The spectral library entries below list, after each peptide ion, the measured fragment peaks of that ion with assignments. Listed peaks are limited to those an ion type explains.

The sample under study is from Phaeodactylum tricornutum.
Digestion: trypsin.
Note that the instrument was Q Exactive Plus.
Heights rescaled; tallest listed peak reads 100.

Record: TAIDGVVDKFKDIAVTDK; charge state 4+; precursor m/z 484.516
mass=1036.560, height=19 y9
mass=917.510, height=6 y17^2
mass=889.498, height=17 y8
mass=825.440, height=21 y15^2
mass=768.429, height=15 y14^2 M+1
mass=767.927, height=14 y14^2
mass=761.397, height=18 y7
mass=689.878, height=20 y12^2
mass=646.369, height=21 y6
mass=582.833, height=14 y10^2
mass=533.291, height=25 y5
mass=493.276, height=41 y13^3
mass=462.256, height=12 y4
mass=460.253, height=6 y12^3
mass=363.186, height=49 y3
mass=300.155, height=14 int. AID
mass=286.140, height=6 int. IDG
mass=272.124, height=24 int. DGV
mass=262.139, height=25 y2
mass=244.129, height=27 y2-18
mass=173.092, height=38 b2
mass=155.081, height=5 b2-18
mass=147.112, height=55 y1
mass=145.097, height=100 a2
Probability correct: 99%

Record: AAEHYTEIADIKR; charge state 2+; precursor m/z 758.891
mass=1245.654, height=13 y10
mass=1108.592, height=83 y9
mass=1101.474, height=9 b10
mass=945.528, height=98 y8
mass=844.483, height=27 y7
mass=802.327, height=8 b7
mass=750.379, height=15 p-17^2
mass=749.876, height=12 p-18^2
mass=715.442, height=31 y6
mass=679.343, height=8 y11-17^2
mass=623.329, height=38 y10^2
mass=614.323, height=10 y10-18^2
mass=602.358, height=20 y5
mass=572.243, height=24 b5
mass=544.247, height=29 a5
mass=531.321, height=12 y4
mass=430.170, height=8 int. EHY
mass=416.295, height=49 y3
mass=409.180, height=50 b4
mass=381.185, height=38 a4
mass=338.144, height=8 int. AEH
mass=303.210, height=8 y2
mass=301.127, height=31 int. HY
mass=273.133, height=19 int. HY-28
mass=267.106, height=39 int. EH
mass=249.096, height=17 int. EH-18
mass=185.127, height=9 int. IA
mass=175.117, height=81 y1
mass=158.091, height=9 y1-17
mass=157.132, height=8 int. IA-28
mass=143.080, height=15 b2
mass=136.075, height=18 imm. Y
mass=115.086, height=8 a2
mass=110.071, height=100 imm. H
Probability correct: 99%

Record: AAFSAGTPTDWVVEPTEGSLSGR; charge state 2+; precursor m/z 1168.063
mass=1958.942, height=3 y19
mass=1887.905, height=13 y18
mass=1729.836, height=85 y16
mass=1711.822, height=5 y16-18
mass=1632.782, height=5 y15
mass=1531.731, height=9 y14
mass=1416.706, height=28 y13
mass=1230.631, height=24 y12
mass=1186.539, height=3 b12-18
mass=1131.563, height=47 y11
mass=1032.494, height=45 y10
mass=1014.482, height=6 y10-18
mass=903.450, height=100 y9
mass=886.424, height=5 y9-17
mass=885.439, height=4 y9-18
mass=806.399, height=3 y8
mass=705.350, height=4 y7
mass=698.349, height=5 int. PTDWVV
mass=606.288, height=6 b7
mass=599.281, height=9 int. PTDWV
mass=588.276, height=14 b7-18
mass=576.308, height=21 y6
mass=519.288, height=4 y5
mass=500.211, height=9 int. PTDW
mass=487.227, height=3 b6-18
mass=448.217, height=4 b5
mass=430.207, height=6 b5-18
mass=377.180, height=5 b4
mass=359.170, height=8 b4-18
mass=319.172, height=7 y3
mass=314.133, height=12 int. PTD
mass=290.149, height=5 b3
mass=235.107, height=4 int. FS
mass=232.140, height=5 y2
mass=230.113, height=3 int. AGT
mass=217.097, height=3 int. FS-18
mass=212.102, height=7 int. AGT-18
mass=199.107, height=4 int. TP
mass=175.118, height=6 y1
Probability correct: 99%

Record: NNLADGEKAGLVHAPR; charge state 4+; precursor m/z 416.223
mass=820.474, height=43 y8
mass=749.441, height=36 y7
mass=660.850, height=16 y13^2
mass=625.330, height=23 y12^2
mass=579.333, height=24 y5
mass=567.818, height=25 y11^2
mass=480.265, height=100 y4
mass=474.785, height=34 y9^2
mass=440.902, height=31 y13^3
mass=410.741, height=39 y8^2
mass=378.882, height=47 y11^3
mass=375.225, height=10 y7^2
mass=343.206, height=93 y3
mass=290.170, height=9 y5^2
mass=272.170, height=51 y2
mass=240.636, height=87 y4^2
mass=229.092, height=24 b2
mass=212.065, height=27 b2-17
mass=175.118, height=94 y1
mass=158.092, height=10 y1-17
Probability correct: 99%